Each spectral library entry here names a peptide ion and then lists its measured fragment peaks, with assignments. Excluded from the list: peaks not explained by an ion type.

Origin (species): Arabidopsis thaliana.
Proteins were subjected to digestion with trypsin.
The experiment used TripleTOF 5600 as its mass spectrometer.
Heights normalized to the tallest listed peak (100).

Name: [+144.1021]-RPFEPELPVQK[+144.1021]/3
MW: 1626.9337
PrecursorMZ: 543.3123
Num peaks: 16
120.080 29 F immonium
291.216 100 y1
308.199 28 y4^2
337.696 16 b4^2
386.210 29 b5^2
419.273 48 y2
450.738 28 b6^2
507.282 51 b7^2
517.339 20 a3
518.346 33 y3
528.315 24 b3-17
674.362 36 b4
728.470 16 y5
872.476 40 a6
900.459 45 b6
1013.559 39 b7
Estimated confidence: 0.99

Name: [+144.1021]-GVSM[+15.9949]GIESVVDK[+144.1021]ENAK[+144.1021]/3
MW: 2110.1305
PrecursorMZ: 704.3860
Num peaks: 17
202.127 68 b1
273.201 85 a2
291.213 100 y1
301.196 68 b2
360.240 25 a3
362.247 30 y2
370.214 50 b3-18
439.263 59 y5^2
471.262 35 b4-64
546.315 22 y7^2
605.334 59 y4
631.312 20 int. DK[+144.1021]EN
877.534 80 y5
975.527 20 y6-17
992.557 86 y6
1091.633 30 y7
1388.751 23 y10-18
Estimated confidence: 0.99

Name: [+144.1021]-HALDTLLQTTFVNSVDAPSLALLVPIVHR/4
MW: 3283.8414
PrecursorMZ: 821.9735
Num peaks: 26
282.161 9 b4-18^2
295.146 16 y2-17
312.174 9 y2
353.202 13 b2
411.242 8 y3
466.295 18 b3
581.312 27 b4
610.841 18 b10-18^2
621.384 100 y5
682.367 22 b5
720.441 24 y6
767.453 14 a6
795.441 23 b6
833.540 26 y7
843.998 10 y16^2
901.022 11 y17^2
908.539 24 b7
946.636 29 y8
1017.646 16 y9
1036.587 16 b8
1119.639 23 b9-18
1137.647 10 b9
1314.828 39 y12
1367.753 18 b11-18
1385.876 13 y13
1900.107 24 y18
Estimated confidence: 0.99

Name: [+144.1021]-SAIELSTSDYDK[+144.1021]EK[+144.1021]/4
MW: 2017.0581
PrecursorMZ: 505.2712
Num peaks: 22
291.213 54 y1
303.184 17 b2
346.729 23 y3^2
388.265 27 a3
402.241 14 y2-18
404.249 10 y4^2
416.259 33 b3
420.251 17 y2
425.229 9 y8^3
500.768 11 precursor-18^4
501.020 9 precursor-17^4
543.285 16 y6^2
545.304 100 b4
658.399 18 b5
692.449 10 y3
745.415 15 b6
807.478 8 y4
828.450 13 b7-18
970.554 31 y5
1172.601 48 y7
1273.637 24 y8
1360.683 30 y9
Estimated confidence: 0.99

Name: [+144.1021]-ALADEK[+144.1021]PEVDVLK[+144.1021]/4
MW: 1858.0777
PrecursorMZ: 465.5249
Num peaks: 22
215.104 4 int. VD
216.143 14 b1
291.211 100 y1
329.225 11 b2
400.260 8 b3
402.244 12 int. EK[+144.1021]
404.296 98 y2
441.196 20 int. PEVD
503.366 22 y3
507.305 3 b7^2
515.293 21 b4
600.377 3 y4-18
618.389 15 y4
644.333 6 b5
916.537 3 b6
1142.629 28 b8
1241.685 11 b9
1338.709 3 b10-18
1356.729 90 b10
1437.783 3 b11-18
1455.806 38 b11
1568.883 7 b12
Estimated confidence: 0.99